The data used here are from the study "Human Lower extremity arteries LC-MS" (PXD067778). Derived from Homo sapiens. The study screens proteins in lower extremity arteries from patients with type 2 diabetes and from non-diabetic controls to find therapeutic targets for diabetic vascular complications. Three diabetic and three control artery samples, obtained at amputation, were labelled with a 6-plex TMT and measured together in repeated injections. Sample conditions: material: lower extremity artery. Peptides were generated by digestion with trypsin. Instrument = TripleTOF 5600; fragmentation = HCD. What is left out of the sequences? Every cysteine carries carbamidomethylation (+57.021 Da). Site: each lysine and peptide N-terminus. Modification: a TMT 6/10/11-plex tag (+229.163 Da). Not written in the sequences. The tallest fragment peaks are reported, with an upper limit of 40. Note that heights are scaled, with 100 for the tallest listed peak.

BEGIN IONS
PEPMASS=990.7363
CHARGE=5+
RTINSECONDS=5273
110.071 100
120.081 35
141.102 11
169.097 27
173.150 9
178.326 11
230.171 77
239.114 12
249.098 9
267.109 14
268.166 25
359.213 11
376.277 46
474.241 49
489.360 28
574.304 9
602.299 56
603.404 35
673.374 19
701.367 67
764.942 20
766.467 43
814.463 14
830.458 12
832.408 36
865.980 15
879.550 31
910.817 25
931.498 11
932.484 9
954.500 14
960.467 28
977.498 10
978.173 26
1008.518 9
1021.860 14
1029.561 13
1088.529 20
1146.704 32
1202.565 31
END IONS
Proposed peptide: EDQVMQQNPPKFDKIEDMAMLTFLHEPAVLYNLK (confidence 0.99)
Mods: only the fixed ones; Molecular formula: C213[13C]16H362N48[15N]4O62S3; Precursor error: +2.0 ppm; Share of listed intensity explained: 90%; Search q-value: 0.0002; Source protein: Myosin-7 (MYH7, P12883); Residues: 73-106; Organism: Homo sapiens; Order not shown by the fragments: P9-D13, K14-D17, L21-E26, P27-V29
Assigned peaks: 110.071 Imm-H; 230.171 tag ion; 701.367 b4; 602.299 b3; 474.241 b2; 376.277 y1; 766.467 y4; 832.408 b5; 603.404 y3; 120.081 Imm-F; 1146.704 y8; 1202.565 b8; 879.550 y5; 489.360 y2; 960.467 b6; 169.097 int PA; 978.173 b19^3; 910.817 b17^3; 268.166 int PAV; 1088.529 b7; 673.374 a4; 954.500 b18^3; 267.109 int HE; 1021.860 b20^3; 814.463 int PPKFD; 239.114 int HE-CO; 141.102 int PA-CO; 359.213 b1; 1008.518 b13^2; 574.304 a3; 249.098 int HE-H2O